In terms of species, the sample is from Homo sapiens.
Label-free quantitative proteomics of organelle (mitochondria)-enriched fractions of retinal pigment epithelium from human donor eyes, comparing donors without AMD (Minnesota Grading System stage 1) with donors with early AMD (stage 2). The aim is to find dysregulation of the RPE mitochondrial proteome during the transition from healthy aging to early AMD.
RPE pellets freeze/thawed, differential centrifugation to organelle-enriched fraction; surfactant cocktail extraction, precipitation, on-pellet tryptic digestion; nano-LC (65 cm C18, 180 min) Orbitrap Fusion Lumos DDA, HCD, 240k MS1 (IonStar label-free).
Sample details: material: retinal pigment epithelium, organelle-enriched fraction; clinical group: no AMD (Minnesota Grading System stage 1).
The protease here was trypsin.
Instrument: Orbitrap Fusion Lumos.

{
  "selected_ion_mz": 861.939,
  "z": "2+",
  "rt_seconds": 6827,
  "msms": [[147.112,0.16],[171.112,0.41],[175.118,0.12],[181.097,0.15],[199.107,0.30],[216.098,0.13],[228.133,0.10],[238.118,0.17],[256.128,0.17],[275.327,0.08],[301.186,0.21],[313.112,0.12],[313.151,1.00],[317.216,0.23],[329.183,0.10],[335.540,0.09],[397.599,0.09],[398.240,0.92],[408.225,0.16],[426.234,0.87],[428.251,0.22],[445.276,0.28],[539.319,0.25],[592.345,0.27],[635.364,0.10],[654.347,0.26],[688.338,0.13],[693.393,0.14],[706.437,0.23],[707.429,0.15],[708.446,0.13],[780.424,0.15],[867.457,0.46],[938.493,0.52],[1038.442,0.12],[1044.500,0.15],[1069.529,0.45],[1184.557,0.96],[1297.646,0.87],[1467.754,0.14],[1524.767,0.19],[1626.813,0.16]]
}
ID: PTGGIIDMASSTFQGIK (very high, 99%)
Modified residues: none; Formula: C75H123N19O25S; Monoisotopic mass: 1721.8658 Da; Matched intensity: 84%; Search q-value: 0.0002; Taxon: Homo sapiens; Order taken from the database: P1-T2, G15-I16
Peak labels:
147.112: y1
171.112: a2
181.097: b2-H2O
199.107: b2
216.098: internal-TGG
228.133: a3
238.118: b3-H2O
256.128: b3
313.151: b4
317.216: y3
329.183: internal-TGGI
398.240: a5
408.225: b5-H2O
426.234: b5
428.251: y4-NH3
445.276: y4
539.319: b6
592.345: y5
654.347: b7
693.393: y6
780.424: y7
867.457: y8
938.493: y9
1069.529: y10
1184.557: y11
1297.646: y12
1467.754: y14
1524.767: y15